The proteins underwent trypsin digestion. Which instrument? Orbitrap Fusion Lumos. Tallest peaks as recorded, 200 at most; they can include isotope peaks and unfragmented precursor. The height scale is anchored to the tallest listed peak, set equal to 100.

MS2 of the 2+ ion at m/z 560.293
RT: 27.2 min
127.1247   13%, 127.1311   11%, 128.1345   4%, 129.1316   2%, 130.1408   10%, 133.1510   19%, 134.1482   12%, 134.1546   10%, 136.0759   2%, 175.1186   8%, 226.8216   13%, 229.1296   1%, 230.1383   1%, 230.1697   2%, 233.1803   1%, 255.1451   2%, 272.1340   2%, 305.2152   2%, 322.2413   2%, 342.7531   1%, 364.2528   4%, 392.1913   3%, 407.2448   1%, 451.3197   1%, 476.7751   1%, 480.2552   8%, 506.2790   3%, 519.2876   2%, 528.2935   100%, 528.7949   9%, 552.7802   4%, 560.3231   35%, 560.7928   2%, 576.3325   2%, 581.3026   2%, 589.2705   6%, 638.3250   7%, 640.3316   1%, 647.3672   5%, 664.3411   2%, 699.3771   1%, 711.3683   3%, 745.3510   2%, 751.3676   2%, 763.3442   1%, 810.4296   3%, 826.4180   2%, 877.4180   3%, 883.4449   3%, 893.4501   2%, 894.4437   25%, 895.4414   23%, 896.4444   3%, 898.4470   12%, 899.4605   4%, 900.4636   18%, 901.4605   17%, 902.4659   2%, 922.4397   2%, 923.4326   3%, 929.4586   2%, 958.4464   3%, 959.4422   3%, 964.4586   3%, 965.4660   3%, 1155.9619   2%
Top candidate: [+304.2071]-SM[+15.9949]TAYAR - highly likely
PTMs: a TMTpro tag on the N-terminus and oxidation on M2; Formula: C41[13C]7H79N11[15N]2O15S; Explained intensity: 51%; Bond coverage: 4 of 6; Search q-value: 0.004
Ions assigned:
tag reporter	127.1247
tag reporter	127.1311
tag reporter	128.1345
tag reporter	129.1316
tag reporter	130.1408
tag reporter	133.1510
tag reporter	134.1482
tag reporter	134.1546
imm(Y)	136.0759
y(1)	175.1186
y(2)-NH3	229.1296
intact tag	305.2152
a(1)	364.2528
y(3)-NH3	392.1913
y(4)	480.2552
p-CH4SO^2+	528.2935
p-CH4SO^2+ 13C	528.7949
b(3)-CH4SO	576.3325
y(5)	581.3026
b(3)	640.3316
b(4)-CH4SO	647.3672
y(6)-CH4SO	664.3411
b(4)	711.3683
b(5)-CH4SO	810.4296